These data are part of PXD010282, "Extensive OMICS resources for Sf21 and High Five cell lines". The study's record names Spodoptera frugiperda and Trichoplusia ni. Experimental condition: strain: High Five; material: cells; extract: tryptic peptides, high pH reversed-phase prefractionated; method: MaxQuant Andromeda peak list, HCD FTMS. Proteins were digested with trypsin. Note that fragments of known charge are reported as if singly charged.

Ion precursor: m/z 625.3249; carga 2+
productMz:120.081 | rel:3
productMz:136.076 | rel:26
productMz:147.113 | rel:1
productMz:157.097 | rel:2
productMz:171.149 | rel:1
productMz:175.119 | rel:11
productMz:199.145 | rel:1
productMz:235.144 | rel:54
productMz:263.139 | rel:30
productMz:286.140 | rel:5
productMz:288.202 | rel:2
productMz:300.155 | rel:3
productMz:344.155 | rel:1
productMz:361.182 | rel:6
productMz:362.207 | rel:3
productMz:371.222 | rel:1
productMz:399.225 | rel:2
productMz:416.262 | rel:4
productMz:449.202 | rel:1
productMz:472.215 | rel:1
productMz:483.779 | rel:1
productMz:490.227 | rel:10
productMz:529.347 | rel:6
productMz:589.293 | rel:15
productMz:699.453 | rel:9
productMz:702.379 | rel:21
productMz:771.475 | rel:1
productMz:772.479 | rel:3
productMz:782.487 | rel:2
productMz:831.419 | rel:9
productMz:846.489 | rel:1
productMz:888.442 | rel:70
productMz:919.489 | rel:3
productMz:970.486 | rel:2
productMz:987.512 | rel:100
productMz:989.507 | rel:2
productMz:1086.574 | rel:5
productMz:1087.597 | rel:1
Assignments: 175.119 (y1); 361.182 (y3); 490.227 (y4); 589.293 (y5); 702.379 (y6); 831.419 (y7); 888.442 (y8); 987.512 (y9); 1086.574 (y10); 263.139 (b2); 362.207 (b3); 344.155 (y3-NH3); 472.215 (y4-H2O); 970.486 (y9-NH3); 235.144 (a2); 157.097 (internal-VG); 171.149 (internal-VV-CO); 199.145 (internal-VV); 286.140 (internal-VGE); 300.155 (internal-GEL); 399.225 (internal-VGEL); 136.076 (immonium Y)
Interpretation: YVVGELVEADR
Confidence: 99%
Modified residues: none; Calculated monoisotopic mass: 1248.6350 Da; Matched intensity: 90%; Measured neutral mass: 1248.635 Da; Order not fixed by the main ion series: A9-D10